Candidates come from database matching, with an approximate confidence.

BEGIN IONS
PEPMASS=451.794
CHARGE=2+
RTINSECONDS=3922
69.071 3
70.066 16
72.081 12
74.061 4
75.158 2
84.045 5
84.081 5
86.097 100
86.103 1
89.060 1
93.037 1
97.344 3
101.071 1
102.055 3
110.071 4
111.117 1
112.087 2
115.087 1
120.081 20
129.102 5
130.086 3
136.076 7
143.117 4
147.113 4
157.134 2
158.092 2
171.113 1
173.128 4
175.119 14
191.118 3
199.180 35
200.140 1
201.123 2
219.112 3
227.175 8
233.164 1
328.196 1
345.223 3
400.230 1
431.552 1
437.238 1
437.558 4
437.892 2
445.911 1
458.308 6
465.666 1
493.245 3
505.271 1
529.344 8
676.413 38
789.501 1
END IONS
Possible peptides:
1. LIFALGIR (moderate, 70%)
2. LLFALGIR (very low, 30%)
The I/L forms fit the peaks equally well.
Neutral mass: 901.573 Da
Peaks accounted for for the leading candidate: 86.097 [imm(L/I)]; 676.413 [y(6)]; 199.180 [a(2)]; 120.081 [imm(F)]; 175.119 [y(1)]; 227.175 [b(2)]; 529.344 [y(5)]; 458.308 [y(4)]; 143.117 [int(LG-CO)]; 345.223 [y(3)]; 219.112 [int(FA)]; 191.118 [int(FA-CO)]; 158.092 [y(1)-NH3]; 112.087 [imm(R-NH3)]; 328.196 [y(3)-NH3]; 171.113 [int(LG)]; 789.501 [y(7)]

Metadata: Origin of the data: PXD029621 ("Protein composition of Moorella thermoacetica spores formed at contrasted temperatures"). The specimen is from Moorella thermoacetica ATCC 39073. The study asks how sporulation temperature affects the structure and protein composition of Moorella thermoacetica spores. Spores were produced at the optimal (55 °C) or low-limit (45 °C) temperature, and total spore protein extracts were compared by label-free shotgun proteomics on three biological replicates per temperature. Protein cleavage by trypsin. Instrument and fragmentation method: Exactive Plus, HCD.